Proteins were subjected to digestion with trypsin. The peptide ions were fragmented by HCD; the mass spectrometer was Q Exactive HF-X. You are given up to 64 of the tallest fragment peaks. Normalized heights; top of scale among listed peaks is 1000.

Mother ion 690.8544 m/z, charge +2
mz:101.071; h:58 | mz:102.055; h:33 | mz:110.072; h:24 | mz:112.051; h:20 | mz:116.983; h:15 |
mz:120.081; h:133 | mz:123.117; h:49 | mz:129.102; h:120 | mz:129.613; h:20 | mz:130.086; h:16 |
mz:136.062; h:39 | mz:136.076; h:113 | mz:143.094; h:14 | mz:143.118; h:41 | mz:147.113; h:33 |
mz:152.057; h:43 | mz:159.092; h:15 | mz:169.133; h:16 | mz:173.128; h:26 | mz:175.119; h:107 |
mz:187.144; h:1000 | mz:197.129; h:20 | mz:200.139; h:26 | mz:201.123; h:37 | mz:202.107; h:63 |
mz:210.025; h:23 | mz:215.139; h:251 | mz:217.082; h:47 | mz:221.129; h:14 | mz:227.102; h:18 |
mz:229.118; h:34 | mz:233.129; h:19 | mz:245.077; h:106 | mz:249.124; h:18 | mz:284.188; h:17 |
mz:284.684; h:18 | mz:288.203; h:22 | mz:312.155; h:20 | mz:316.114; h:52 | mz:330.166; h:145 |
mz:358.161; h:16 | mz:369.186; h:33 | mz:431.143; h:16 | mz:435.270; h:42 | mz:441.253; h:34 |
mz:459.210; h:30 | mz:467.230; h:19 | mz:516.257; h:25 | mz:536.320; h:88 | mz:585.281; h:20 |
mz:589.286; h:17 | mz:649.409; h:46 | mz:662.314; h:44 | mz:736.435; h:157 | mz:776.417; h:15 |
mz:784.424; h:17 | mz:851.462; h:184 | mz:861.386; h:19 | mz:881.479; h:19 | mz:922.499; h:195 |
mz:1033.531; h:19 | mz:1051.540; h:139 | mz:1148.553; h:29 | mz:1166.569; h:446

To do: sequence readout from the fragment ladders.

Precursor at m/z 690.8544 and 2+, hence neutral mass 1379.694 Da.

y ladder as read from the C-terminus, with water plus a proton (19.018) as the base:
y1 175.119: +156.101 = R
y2 288.203: +113.084 = L/I
y3 435.270: +147.067 = F
y4 536.320: +101.050 = T
y5 649.409: +113.089 = L/I
y6 736.435: +87.026 = S
y7 851.462: +115.027 = D
y8 922.499: +71.037 = A
y9 1051.540: +129.041 = E
y10 1166.569: +115.029 = D
Step from the last y ion to MH+: 214.13 = tentatively L/I + T, order unknown

Starting from a proton (1.007), the b series reads from the N-terminus:
b2 215.139: +214.132 = tentatively L/I + T, order unknown
b3 330.166: +115.027 = D
b4 459.210: +129.044 = E

What the steps support is [214.132]DEADSLTFLR; they leave the rest open. Mass does not tell L from I, so L stands for either.

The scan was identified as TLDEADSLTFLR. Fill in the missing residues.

214.132 = TL (calculated 214.132)
Total: 1379.693 Da calculated, 1379.694 Da from the precursor.

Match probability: 0.99
Assignments: {"imm. E": 102.055, "imm. F": 120.081, "int(SL-CO)": 173.128, "y(1)": 175.119, "a(2)": 187.144, "b(2)-H2O": 197.129, "int(SL)": 201.123, "b(2)": 215.139, "int(DE-CO)": 217.082, "int(TF-CO)": 221.129, "int(LD)": 229.118, "int(DE)": 245.077, "int(TF)": 249.124, "y(2)": 288.203, "b(3)-H2O": 312.155, "int(DEA)": 316.114, "b(3)": 330.166, "int(LDE)": 358.161, "int(DEAD)": 431.143, "y(3)": 435.270, "b(4)": 459.210, "y(4)": 536.320, "y(5)": 649.409, "y(6)": 736.435, "y(7)": 851.462, "y(8)": 922.499, "y(9)-H2O": 1033.531, "y(9)": 1051.540, "y(10)-H2O": 1148.553, "y(10)": 1166.569}